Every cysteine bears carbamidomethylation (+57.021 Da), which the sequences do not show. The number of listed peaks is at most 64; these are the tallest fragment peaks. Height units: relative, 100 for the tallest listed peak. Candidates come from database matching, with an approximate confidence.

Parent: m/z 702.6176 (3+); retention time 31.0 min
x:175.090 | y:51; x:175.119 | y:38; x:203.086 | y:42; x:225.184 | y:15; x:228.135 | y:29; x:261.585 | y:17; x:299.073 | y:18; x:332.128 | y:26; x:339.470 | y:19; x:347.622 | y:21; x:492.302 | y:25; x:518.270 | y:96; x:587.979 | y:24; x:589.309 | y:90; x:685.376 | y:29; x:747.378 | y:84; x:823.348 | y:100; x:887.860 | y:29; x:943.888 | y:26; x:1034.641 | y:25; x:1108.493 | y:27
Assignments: y1 175.119 | y5 518.270 | y6 589.309 | y8 747.378 | y12 1108.493 | y19 2+ 823.348 | y20 2+ 887.860 | b2 203.086 | b3 332.128 | a2 175.090
Best candidate: MAEEGGGGHGDGGSCSAAGSAQR
How sure: 90%
Could also be: none
PTMs: only the fixed ones | Elemental formula: C78H124N30O35S2 | Bond coverage: 8 of 22 | Protein: F-box only protein 28 (Fbxo28, Q8BIG4) | Precursor neutral mass: 2104.831 Da | Order not fixed by the main ion series: M1-A2, G5-D11, G12-C15, S16-A17, G19-Q22

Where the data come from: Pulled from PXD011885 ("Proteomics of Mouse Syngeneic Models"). The origin of the sample is Mus musculus. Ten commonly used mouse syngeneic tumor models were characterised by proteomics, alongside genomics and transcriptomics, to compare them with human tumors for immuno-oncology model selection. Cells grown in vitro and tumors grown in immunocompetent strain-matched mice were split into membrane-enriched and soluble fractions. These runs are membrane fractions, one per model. Protein digestion was performed with trypsin. Recorded with HCD fragmentation (instrument: Q Exactive).